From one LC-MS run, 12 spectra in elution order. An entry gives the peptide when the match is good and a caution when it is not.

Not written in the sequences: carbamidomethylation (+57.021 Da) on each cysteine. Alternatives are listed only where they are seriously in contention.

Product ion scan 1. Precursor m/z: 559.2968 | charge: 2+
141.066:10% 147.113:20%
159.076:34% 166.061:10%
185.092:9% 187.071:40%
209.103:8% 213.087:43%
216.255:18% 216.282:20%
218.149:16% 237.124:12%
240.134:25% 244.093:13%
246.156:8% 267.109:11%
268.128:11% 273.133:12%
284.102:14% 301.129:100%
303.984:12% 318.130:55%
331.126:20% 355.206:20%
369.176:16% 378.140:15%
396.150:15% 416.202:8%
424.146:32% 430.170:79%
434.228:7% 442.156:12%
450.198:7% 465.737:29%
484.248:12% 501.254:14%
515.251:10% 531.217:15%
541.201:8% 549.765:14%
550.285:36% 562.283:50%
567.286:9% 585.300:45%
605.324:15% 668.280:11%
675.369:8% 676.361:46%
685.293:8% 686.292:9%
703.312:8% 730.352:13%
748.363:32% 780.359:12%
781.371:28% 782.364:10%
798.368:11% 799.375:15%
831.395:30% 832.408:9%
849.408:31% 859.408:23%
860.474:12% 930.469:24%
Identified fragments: 147.113 = y1 | 218.149 = y2 | 605.324 = y6 | 676.361 = y7 | 860.474 = y9 | 550.285 = precursor-H2O^2
Top hit: QEAIATAQSAK [highly likely, 90%]
PTMs: none
Bonds covered: 5 of 10
Measured neutral mass: 1116.579 Da

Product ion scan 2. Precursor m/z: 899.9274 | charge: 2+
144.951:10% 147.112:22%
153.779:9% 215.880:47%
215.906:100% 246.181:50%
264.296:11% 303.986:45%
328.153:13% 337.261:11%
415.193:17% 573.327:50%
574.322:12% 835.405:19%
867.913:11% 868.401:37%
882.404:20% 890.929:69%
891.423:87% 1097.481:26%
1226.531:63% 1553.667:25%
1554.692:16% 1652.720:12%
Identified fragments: 147.112 = y1 | 246.181 = y2 | 573.327 = y5 | 835.405 = y15^2 | 415.193 = b3 | 1097.481 = b10 | 1226.531 = b11 | 1553.667 = b14 | 1652.720 = b15 | 890.929 = precursor-H2O^2 | 891.423 = precursor-NH3^2
Top hit: EERPAGEQAEEPTEVK [highly likely, 90%]
PTMs: none
Bonds covered: 6 of 15
Measured neutral mass: 1797.840 Da

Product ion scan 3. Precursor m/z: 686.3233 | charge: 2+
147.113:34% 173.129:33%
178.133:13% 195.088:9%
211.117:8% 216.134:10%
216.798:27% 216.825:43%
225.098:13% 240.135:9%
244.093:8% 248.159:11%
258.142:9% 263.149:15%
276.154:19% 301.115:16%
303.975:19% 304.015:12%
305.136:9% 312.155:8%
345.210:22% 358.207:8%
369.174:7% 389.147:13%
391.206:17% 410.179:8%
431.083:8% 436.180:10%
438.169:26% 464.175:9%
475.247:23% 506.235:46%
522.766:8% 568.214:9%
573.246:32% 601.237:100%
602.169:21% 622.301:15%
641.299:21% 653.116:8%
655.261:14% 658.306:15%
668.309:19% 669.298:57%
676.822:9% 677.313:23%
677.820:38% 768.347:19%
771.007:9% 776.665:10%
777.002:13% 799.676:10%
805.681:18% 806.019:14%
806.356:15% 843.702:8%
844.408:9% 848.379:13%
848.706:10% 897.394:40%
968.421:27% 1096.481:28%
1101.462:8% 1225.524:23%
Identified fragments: 147.113 = y1 | 276.154 = y2 | 475.247 = y4 | 655.261 = b5 | 768.347 = b6 | 897.394 = b7 | 968.421 = b8 | 1096.481 = b9 | 1225.524 = b10 | 258.142 = y2-H2O | 622.301 = y10-NH3^2 | 677.313 = precursor-H2O^2
Top hit: (-17.03)-QREEEIEAQEK [almost certain, 99%]
PTMs: cyclisation to pyroglutamate on the N-terminus
Bonds covered: 6 of 10
Measured neutral mass: 1370.632 Da

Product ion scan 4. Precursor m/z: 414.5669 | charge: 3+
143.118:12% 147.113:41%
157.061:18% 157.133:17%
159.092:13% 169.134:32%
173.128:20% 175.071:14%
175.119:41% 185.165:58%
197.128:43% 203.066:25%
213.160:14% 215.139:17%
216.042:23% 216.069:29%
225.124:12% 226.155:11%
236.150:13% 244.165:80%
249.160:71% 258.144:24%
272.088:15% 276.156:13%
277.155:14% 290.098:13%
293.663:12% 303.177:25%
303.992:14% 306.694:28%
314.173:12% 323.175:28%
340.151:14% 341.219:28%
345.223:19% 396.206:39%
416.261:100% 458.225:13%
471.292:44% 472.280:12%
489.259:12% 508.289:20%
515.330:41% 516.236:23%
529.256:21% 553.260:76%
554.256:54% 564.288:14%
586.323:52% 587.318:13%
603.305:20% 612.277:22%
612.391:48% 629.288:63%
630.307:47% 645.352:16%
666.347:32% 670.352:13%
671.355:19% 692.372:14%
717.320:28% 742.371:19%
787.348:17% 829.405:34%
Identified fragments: 175.119 = y1 | 345.223 = y3 | 416.261 = y4 | 515.330 = y5 | 612.391 = y6 | 306.694 = y6^2 | 458.225 = b4 | 529.256 = b5 | 630.307 = b6 | 341.219 = internal VAAV
Top hit: KAEEATPVAAVR [almost certain, 99%]
PTMs: none
Bonds covered: 7 of 11
Measured neutral mass: 1240.679 Da

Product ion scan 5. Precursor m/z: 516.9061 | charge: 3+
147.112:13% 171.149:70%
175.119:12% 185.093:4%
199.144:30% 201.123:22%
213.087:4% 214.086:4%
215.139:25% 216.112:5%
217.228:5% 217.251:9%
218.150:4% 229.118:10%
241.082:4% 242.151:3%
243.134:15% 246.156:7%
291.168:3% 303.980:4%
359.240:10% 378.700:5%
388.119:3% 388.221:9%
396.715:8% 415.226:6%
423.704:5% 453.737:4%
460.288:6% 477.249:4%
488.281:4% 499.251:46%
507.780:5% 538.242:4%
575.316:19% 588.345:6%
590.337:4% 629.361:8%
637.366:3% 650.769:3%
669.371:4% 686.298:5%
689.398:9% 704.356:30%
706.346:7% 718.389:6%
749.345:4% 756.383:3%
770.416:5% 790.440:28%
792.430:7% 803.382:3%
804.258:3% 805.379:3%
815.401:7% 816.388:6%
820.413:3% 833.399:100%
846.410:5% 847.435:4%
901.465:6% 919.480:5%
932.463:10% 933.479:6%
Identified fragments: 147.112 = y1 | 218.150 = y2 | 669.371 = y6 | 770.416 = y7 | 901.465 = y8 | 243.134 = b2 | 201.123 = y2-NH3 | 215.139 = a2
Top hit: IEEM(+15.99)EMTNSHLAK [more likely than not, 70%]; else IEEMEM(+15.99)TNSHLAK [less likely, 20%]
Same sequence; the site is what is uncertain.
Measured neutral mass: 1547.696 Da

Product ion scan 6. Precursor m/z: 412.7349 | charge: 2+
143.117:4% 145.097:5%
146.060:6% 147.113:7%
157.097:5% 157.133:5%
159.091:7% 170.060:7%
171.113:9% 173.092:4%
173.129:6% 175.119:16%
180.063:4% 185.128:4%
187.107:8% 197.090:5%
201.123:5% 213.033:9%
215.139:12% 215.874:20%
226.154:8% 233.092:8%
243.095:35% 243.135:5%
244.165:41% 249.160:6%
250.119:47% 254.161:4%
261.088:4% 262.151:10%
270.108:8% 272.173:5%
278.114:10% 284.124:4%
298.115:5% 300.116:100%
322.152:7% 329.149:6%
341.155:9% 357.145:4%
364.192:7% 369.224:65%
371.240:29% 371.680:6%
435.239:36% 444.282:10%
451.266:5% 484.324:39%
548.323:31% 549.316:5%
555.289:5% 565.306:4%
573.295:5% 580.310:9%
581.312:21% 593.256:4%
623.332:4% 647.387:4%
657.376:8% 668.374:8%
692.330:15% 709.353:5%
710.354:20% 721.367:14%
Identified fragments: 272.173 = y2 | 369.224 = y3 | 555.289 = y5 | 668.374 = y6 | 157.097 = b2 | 254.161 = y2-H2O
Top hit: GVLADPRP [highly likely, 90%]
PTMs: none
Bonds covered: 4 of 7
Measured neutral mass: 823.455 Da

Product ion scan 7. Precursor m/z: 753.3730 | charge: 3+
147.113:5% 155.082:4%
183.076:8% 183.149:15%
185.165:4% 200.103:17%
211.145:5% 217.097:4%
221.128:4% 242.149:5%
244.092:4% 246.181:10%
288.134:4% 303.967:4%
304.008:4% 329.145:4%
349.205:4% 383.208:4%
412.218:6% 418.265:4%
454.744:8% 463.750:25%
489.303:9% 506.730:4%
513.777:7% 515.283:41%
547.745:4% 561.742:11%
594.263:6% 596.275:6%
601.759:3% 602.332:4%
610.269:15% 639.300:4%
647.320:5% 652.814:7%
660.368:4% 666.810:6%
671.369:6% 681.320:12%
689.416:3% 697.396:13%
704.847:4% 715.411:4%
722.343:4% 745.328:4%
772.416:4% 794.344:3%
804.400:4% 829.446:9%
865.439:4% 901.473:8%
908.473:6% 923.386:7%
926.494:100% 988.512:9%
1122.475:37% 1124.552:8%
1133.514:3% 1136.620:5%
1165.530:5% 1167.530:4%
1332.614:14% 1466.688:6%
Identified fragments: 147.113 = y1 | 246.181 = y2 | 515.283 = y5 | 671.369 = y7 | 772.416 = y8 | 829.446 = y9 | 926.494 = y10 | 463.750 = y10^2 | 1136.620 = y12 | 865.439 = y18^2 | 200.103 = b2 | 329.145 = b3 | 1122.475 = b11 | 561.742 = b11^2 | 610.269 = b12^2 | 1332.614 = b13 | 666.810 = b13^2 | 908.473 = y10-H2O | 454.744 = y10-H2O^2 | 183.076 = b2-NH3 | 745.328 = b7-H2O | 601.759 = b12-NH3^2 | 155.082 = internal PG | 183.149 = internal PL-CO | 211.145 = internal PL | 412.218 = internal PGTGV | 594.263 = internal PHSSGQ
Top hit: AQEEAPHSSGQPLPGTGVPGDVK [almost certain, 99%]
PTMs: none
Bonds covered: 12 of 22
Measured neutral mass: 2257.097 Da

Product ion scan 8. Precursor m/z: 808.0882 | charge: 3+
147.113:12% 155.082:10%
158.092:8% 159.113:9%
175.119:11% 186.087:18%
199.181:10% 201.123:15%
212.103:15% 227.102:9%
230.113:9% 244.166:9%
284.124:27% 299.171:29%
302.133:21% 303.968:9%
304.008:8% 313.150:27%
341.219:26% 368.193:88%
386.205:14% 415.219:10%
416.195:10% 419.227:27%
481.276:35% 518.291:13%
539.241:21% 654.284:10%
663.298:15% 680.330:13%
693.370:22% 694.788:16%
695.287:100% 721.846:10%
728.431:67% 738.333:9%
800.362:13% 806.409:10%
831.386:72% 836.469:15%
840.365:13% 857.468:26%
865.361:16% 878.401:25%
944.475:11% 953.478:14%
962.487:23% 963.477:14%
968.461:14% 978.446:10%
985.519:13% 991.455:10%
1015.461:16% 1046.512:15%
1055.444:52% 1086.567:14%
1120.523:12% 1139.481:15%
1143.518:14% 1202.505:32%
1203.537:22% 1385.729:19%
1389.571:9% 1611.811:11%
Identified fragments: 147.113 = y1 | 419.227 = y4 | 518.291 = y5 | 728.431 = y7 | 857.468 = y8 | 985.519 = y9 | 1086.567 = y10 | 1385.729 = y13 | 693.370 = y13^2 | 1611.811 = y15 | 806.409 = y15^2 | 962.487 = y18^2 | 186.087 = b2 | 299.171 = b3 | 386.205 = b4 | 953.478 = y18-H2O^2 | 368.193 = b4-H2O | 481.276 = b5-H2O | 158.092 = a2 | 313.150 = internal PNT
Top hit: NALSIPNTPEPTTTQEPLVGSQK [almost certain, 99%]
PTMs: none
Bonds covered: 13 of 22
Measured neutral mass: 2421.243 Da

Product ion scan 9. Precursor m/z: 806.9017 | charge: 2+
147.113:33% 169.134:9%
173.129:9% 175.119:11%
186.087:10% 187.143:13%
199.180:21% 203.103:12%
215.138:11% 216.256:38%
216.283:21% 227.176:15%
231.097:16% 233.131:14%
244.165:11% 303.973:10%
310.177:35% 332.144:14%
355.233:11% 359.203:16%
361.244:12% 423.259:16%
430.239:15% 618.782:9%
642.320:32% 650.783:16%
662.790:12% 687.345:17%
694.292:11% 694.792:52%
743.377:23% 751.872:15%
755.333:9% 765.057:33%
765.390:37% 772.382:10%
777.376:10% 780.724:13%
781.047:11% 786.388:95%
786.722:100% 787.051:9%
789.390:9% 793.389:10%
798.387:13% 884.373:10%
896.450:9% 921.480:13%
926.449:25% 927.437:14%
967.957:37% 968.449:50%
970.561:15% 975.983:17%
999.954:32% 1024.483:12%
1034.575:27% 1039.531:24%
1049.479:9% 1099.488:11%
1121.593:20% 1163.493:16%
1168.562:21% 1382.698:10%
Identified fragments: 147.113 = y1 | 926.449 = y8 | 1039.531 = y9 | 1168.562 = y10 | 1382.698 = y12 | 231.097 = b2 | 332.144 = b3 | 687.345 = b6 | 203.103 = a2 | 798.387 = precursor-NH3^2
Top hit: TETLELSDLYVSDK [highly likely, 90%]
PTMs: none
Bonds covered: 6 of 13
Measured neutral mass: 1611.789 Da

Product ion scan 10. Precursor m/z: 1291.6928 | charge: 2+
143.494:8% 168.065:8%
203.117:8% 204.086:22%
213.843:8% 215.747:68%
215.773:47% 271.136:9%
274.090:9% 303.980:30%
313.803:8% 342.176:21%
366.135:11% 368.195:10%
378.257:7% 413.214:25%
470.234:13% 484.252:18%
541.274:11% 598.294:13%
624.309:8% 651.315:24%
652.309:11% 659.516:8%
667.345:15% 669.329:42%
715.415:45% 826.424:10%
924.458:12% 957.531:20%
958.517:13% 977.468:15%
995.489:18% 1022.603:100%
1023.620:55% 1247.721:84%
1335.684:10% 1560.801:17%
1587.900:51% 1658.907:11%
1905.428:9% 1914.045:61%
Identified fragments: 715.415 = y7 | 1022.603 = y10 | 1247.721 = y13 | 1587.900 = y17 | 1658.907 = y18 | 1914.045 = y21 | 957.531 = y21^2 | 271.136 = b4 | 342.176 = b5 | 413.214 = b6 | 484.252 = b7 | 541.274 = b8 | 669.329 = b9 | 924.458 = b12 | 995.489 = b13 | 1335.684 = b17 | 1560.801 = b20 | 651.315 = b9-H2O | 652.309 = b9-NH3 | 977.468 = b13-H2O
Top hit: GAAAAAAGQPGTAPSGVPGAPPLPGMAIVK [highly likely, 90%]
PTMs: none
Bonds covered: 11 of 29
Measured neutral mass: 2581.371 Da

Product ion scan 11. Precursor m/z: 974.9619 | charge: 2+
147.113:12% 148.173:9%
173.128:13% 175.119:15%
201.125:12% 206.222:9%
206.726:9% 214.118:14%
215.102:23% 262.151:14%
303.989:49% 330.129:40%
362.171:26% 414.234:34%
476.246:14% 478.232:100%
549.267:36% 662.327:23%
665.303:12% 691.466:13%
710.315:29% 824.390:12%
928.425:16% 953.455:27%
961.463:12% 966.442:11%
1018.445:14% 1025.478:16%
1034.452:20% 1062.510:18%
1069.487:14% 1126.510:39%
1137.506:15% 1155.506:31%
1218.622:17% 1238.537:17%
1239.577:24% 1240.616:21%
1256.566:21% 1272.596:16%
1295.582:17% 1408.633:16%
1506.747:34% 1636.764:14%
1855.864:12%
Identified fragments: 147.113 = y1 | 478.232 = y4 | 549.267 = y5 | 824.390 = y7 | 1025.478 = y9 | 1126.510 = y10 | 215.102 = b2 | 362.171 = b3 | 710.315 = b6 | 1272.596 = b11 | 414.234 = y4-CH4SO | 966.442 = precursor-NH3^2
Top hit: DVFANYLTSNFQAPSM(+15.99)K [almost certain, 99%]
PTMs: oxidation on M16
Bonds covered: 10 of 16
Measured neutral mass: 1947.909 Da

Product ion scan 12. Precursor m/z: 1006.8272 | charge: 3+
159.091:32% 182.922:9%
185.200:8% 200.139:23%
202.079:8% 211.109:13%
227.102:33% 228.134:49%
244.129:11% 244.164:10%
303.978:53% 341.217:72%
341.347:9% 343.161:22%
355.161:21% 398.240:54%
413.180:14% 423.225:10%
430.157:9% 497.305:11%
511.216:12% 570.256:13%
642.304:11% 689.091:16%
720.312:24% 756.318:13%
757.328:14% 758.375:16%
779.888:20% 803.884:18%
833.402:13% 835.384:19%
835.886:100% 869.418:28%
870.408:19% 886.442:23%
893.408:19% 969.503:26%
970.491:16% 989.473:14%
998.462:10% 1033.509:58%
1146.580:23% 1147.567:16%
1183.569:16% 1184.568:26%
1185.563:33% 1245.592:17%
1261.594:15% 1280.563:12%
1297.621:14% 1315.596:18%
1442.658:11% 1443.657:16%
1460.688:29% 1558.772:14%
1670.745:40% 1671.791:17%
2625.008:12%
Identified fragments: 244.164 = y2 | 341.217 = y3 | 398.240 = y4 | 497.305 = y5 | 758.375 = y7 | 886.442 = y8 | 1033.509 = y9 | 1146.580 = y10 | 1558.772 = y13 | 779.888 = y13^2 | 430.157 = b4 | 1297.621 = b12 | 1460.688 = b13 | 1261.594 = b21^2 | 869.418 = y8-NH3 | 511.216 = b5-H2O | 1442.658 = b13-H2O | 1443.657 = b13-NH3 | 835.384 = b15-NH3^2 | 413.180 = internal PEW | 159.091 = immonium W
Top hit: EGQDVVLKPDSEYPEWLFQM(+15.99)NVGPPK [highly likely, 90%]
PTMs: oxidation on M20
Bonds covered: 11 of 25
Measured neutral mass: 3017.460 Da
Apparently also in the isolation window: NLDPEQMSQVLDAM(+15.99)FEK (2+), giving 228.134 = b2 | 343.161 = b3 | 423.225 = y3 | 570.256 = y4 | 756.318 = y6 | 1183.569 = y10

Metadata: Sample: Bos taurus. Experimental condition: material: testes parenchyma. Proteolysis was carried out with trypsin. Instrument: Q Exactive (fragmentation by HCD).